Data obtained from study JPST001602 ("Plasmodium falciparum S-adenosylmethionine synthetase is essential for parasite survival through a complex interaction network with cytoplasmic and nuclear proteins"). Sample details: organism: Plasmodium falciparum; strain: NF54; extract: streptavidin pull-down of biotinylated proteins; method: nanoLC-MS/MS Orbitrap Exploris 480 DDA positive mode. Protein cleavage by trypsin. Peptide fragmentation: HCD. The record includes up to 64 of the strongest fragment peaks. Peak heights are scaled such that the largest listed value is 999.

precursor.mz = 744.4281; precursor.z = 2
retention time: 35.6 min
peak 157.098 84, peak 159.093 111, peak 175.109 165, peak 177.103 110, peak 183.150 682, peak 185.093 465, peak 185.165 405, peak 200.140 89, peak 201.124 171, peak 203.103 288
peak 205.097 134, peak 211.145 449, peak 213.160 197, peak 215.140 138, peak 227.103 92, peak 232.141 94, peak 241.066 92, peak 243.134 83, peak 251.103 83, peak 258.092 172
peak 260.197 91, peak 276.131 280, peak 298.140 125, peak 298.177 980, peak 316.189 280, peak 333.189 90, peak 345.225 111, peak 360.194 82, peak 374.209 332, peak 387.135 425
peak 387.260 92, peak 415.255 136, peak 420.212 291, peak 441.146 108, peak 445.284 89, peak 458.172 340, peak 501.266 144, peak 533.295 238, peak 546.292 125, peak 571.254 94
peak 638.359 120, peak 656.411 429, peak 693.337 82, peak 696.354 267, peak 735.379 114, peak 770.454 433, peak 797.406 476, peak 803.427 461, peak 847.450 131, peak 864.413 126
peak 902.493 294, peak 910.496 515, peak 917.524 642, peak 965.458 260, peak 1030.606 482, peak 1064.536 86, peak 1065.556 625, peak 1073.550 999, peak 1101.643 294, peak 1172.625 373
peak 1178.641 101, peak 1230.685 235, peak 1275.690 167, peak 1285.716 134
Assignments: a2 (185.165) | b2 (213.160) | y2 (260.197) | y5 (546.292) | y8 (803.427) | y9 (902.493) | y10 (1065.556) | y11 (1178.641) | y12 (1275.690)
Shortlist:
- IVPIYVGSIGNDLK	firm, 99%
Modified residues: none
Chemical formula: C69H114N16O20
Error: +1.4 ppm
Matched intensity: 15%
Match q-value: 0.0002
Neutral mass: 1486.842 Da
Order not fixed by the main ion series: I1-V2, G7-I9, G10-D12, L13-K14
Looks chimeric with: C[+57.0215]PEALFNPTLIGR (2+, m/z 744.39): y2 (232.141) | b2 (258.092) | y3 (345.225) | b3 (387.135) | b4 (458.172) | b5 (571.254) | y6 (656.411) | y7 (770.454) | y8 (917.524) | y9 (1030.606) | y10 (1101.643) | y11 (1230.685)